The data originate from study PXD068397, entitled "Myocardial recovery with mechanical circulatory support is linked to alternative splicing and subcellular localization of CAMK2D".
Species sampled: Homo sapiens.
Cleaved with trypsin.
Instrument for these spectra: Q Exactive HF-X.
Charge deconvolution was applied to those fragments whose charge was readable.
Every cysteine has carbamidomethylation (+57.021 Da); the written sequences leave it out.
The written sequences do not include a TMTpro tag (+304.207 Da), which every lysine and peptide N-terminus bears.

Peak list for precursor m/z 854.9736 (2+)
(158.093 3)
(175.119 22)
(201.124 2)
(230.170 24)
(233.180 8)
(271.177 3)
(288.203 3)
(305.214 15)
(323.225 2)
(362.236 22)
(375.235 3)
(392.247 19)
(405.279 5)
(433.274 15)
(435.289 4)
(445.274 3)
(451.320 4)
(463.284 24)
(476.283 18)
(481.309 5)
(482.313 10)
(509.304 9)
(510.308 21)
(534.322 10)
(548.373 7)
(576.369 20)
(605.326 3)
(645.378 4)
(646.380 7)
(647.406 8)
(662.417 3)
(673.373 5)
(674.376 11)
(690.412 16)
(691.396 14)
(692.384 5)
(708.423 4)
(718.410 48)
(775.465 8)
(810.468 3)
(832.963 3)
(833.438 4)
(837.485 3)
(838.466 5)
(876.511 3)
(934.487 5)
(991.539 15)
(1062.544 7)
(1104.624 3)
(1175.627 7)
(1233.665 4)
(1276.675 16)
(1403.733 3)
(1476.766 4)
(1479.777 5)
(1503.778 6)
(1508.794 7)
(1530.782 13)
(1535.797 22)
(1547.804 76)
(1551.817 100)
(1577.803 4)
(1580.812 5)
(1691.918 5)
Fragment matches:
175.119: y1
288.203: y2
375.235: y3
476.283: y4
605.326: y5
718.410: y6
833.438: y7
934.487: y8
1062.544: y9
1175.627: y10
1276.675: y11
433.274: b1
534.322: b2
647.406: b3
775.465: b4
876.511: b5
991.539: b6
1104.624: b7
1233.665: b8
158.093: y1-NH3
271.177: y2-NH3
1403.733: b10-H2O
405.279: a1
305.214: intact tag
Best match: QTLQTDLETSIR (near certain, 99%)
Monoisotopic mass: 1707.9328 Da
Mass error: -0.1 ppm
Intensity explained: 31%
Bonds covered: 11 of 11
Protein: Unconventional myosin-XVIIIb (MYO18B, Q8IUG5)
Taxon: Homo sapiens
Order not fixed by the main ion series: none